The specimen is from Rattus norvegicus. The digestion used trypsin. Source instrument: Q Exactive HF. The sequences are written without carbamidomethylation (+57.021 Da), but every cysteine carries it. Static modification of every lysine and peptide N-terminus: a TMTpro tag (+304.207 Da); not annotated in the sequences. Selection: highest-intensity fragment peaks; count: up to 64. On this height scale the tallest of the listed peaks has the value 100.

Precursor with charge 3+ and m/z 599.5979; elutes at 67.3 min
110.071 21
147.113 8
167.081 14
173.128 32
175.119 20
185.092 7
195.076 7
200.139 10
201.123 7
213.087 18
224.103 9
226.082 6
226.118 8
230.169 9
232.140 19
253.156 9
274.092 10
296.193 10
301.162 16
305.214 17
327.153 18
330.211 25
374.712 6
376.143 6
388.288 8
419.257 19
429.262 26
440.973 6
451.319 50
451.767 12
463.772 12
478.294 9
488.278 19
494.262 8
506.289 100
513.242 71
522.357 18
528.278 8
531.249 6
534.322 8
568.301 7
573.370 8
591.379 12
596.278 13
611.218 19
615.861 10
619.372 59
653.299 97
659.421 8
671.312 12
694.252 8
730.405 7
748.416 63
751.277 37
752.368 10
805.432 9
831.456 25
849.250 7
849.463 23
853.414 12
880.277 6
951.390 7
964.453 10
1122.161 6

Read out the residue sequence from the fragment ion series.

Given a precursor m/z of 599.5979 and a charge of 3+, the neutral mass equals 1795.772 Da.

y series | from C-terminus | start H2O + H+ (19.018):
y1 175.119: +156.101 = R
y2 232.140: +57.021 = G
y? 611.218: +379.078 = a stretch of undetermined residues
y? 849.250: +238.032 = a stretch of undetermined residues
What is left from the last y ion to MH+: 947.53 = a stretch of undetermined residues

The b series is read from the N-terminus and starts from a proton (1.007):
b1 419.257: +418.250 = N with the terminal +304.21
b2 506.289: +87.032 = S
b3 619.372: +113.083 = L/I
b4 748.416: +129.044 = E
b5 849.463: +101.047 = T

Across the two ladders, b 849.463 to the complement of y 849.250: 99.07 = V

That gives NSLETV{238.032}{379.078}GR; these steps do not settle the rest. L is written for L/I.

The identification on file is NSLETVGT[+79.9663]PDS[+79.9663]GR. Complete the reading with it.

- GT[+79.9663]: calculated 238.035, observed 238.032
- PDS[+79.9663]: calculated 379.078, observed 379.078
Total: 1795.772 Da calculated, 1795.772 Da from the precursor.

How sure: high, 99%
Labelled peaks:
mz,ion
173.128,internal SL-CO
175.119,y1
185.092,internal PD-CO
201.123,internal SL
213.087,internal PD
232.140,y2
301.162,y3-H3PO4
305.214,cleaved tag
376.143,y7-H3PO4++
419.257,b1
478.294,a2
488.278,b2-H2O
506.289,b2
513.242,y5-H3PO4
591.379,a3
611.218,y5
619.372,b3
694.252,y6-H3PO4
730.405,b4-H2O
748.416,b4
751.277,y7-H3PO4
831.456,b5-H2O
849.250,y7
849.463,b5
951.390,y9-H3PO4